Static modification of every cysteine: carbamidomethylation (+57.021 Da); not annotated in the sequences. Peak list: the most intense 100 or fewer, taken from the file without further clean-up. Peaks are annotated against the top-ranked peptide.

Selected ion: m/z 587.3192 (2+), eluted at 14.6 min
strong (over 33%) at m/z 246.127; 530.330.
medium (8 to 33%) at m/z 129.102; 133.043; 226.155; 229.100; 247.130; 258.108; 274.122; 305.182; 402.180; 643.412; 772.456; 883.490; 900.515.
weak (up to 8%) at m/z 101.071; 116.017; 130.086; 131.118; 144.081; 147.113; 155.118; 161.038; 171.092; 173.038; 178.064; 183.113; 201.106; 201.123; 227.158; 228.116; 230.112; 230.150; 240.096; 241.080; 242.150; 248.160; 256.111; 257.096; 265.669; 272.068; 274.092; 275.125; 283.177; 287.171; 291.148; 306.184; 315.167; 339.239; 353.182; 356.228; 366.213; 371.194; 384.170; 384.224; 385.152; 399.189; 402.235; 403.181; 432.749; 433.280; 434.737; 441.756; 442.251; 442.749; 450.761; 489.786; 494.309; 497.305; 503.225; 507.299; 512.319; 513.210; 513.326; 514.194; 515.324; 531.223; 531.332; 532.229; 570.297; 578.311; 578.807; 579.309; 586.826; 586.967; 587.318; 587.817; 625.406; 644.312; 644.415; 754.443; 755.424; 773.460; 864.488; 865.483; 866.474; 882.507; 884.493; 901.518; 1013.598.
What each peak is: [(147.113, "y1 +K"), (248.160, "y2 +T"), (305.182, "y3 +G"), (433.280, "y4 +K"), (530.330, "y5 +P"), (265.669, "y5^2"), (643.412, "y6 +I"), (772.456, "y7 +E"), (900.515, "y8 +Q"), (450.761, "y8^2"), (1013.598, "y9 +L"), (507.299, "y9^2"), (274.122, "b2 +CL"), (402.180, "b3 +Q"), (531.223, "b4 +E"), (644.312, "b5 +I"), (129.102, "y1-H2O"), (130.086, "y1-NH3"), (230.150, "y2-H2O"), (287.171, "y3-H2O"), (512.319, "y5-H2O"), (625.406, "y6-H2O"), (754.443, "y7-H2O"), (755.424, "y7-NH3"), (882.507, "y8-H2O"), (883.490, "y8-NH3"), (441.756, "y8-H2O^2"), (442.251, "y8-NH3^2"), (256.111, "b2-H2O"), (384.170, "b3-H2O"), (385.152, "b3-NH3"), (513.210, "b4-H2O"), (514.194, "b4-NH3"), (133.043, "a1"), (246.127, "a2"), (503.225, "a4"), (578.311, "precursor-H2O^2"), (578.807, "precursor-NH3^2"), (587.318, "precursor^2"), (226.155, "internal PK"), (230.112, "internal QE-CO"), (240.096, "internal QE-H2O"), (242.150, "internal LQ"), (258.108, "internal QE"), (283.177, "internal PKG"), (339.239, "internal IPK"), (353.182, "internal LQE-H2O"), (371.194, "internal LQE"), (384.224, "internal PKGT"), (101.071, "immonium Q"), (227.158, "internal PK isotope"), (247.130, "a2 isotope"), (275.125, "b2 isotope"), (306.184, "y3 isotope"), (403.181, "b3 isotope"), (442.749, "y8-NH3^2 isotope"), (513.326, "y5-H2O isotope"), (531.332, "y5 isotope"), (532.229, "b4 isotope"), (579.309, "precursor-NH3^2 isotope"), (587.817, "precursor^2 isotope"), (644.415, "y6 isotope"), (773.460, "y7 isotope"), (884.493, "y8-NH3 isotope"), (901.518, "y8 isotope")]
Possible peptides: {"CLQEIPKGTK": "firm, 99%"}
PTMs: only the fixed ones | Monoisotopic mass: 1172.6223 Da | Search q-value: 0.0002 | Observed mass: 1172.624 Da | Residues whose order the peaks leave open: none

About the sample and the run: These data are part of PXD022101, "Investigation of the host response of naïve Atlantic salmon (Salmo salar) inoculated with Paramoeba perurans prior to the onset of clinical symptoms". The sample originates from Salmo salar. Sample details: material: blood serum. The protein sample was treated with trypsin for digestion. Fragmentation by HCD; spectra measured on Q Exactive.